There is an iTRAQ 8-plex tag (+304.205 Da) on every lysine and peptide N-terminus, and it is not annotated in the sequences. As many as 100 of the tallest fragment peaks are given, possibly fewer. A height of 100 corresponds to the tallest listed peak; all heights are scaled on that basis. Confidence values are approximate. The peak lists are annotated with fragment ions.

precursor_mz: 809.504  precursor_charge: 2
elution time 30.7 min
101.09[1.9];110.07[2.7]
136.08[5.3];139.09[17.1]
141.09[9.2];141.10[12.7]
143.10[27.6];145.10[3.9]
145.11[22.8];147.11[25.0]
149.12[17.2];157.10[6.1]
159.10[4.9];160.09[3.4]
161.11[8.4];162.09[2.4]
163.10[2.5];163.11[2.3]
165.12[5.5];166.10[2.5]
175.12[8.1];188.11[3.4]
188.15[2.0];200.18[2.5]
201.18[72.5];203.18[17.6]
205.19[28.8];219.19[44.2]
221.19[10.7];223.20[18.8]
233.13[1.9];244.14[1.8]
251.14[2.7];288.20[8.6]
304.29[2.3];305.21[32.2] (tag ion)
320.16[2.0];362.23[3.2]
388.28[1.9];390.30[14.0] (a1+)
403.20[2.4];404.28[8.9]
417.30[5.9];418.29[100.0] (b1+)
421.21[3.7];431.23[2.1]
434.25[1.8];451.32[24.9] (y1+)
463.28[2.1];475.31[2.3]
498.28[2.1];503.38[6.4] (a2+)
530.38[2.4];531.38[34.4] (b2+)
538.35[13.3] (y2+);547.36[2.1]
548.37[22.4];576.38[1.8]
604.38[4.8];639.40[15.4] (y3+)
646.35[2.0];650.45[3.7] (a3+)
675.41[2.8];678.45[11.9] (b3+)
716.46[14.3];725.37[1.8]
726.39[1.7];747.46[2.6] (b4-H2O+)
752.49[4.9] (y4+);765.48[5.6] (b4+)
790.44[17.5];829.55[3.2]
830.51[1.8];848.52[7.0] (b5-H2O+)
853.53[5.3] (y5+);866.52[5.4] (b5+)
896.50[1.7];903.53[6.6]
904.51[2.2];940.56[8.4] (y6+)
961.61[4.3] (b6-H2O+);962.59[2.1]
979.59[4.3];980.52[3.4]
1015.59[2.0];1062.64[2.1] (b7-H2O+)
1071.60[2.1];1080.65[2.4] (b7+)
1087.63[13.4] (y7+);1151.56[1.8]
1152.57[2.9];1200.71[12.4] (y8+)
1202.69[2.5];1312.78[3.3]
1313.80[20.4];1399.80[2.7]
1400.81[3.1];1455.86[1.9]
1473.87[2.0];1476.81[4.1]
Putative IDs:
* LIFSTITSK, 99%
Theoretical neutral mass: 1616.9963 Da; Explained intensity: 36%; Cleavages seen: 8 of 8; Taxon: Acanthochromis polyacanthus

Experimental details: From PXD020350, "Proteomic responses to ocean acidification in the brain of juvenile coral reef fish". Sample source (organism): Acanthochromis polyacanthus. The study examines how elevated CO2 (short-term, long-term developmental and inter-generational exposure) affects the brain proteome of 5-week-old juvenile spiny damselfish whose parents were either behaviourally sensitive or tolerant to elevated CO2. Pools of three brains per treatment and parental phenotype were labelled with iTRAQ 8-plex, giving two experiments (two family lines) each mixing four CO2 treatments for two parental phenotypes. Sample details: material: whole brain; time: juvenile, 5 weeks old; extract: protein, tryptic peptides, SCX fractionated; mixed channels: control and elevated CO2 (short-term, long-term, inter-generational) for sensitive and tolerant parental phenotypes. Enzyme: trypsin. Source instrument: Q Exactive HF.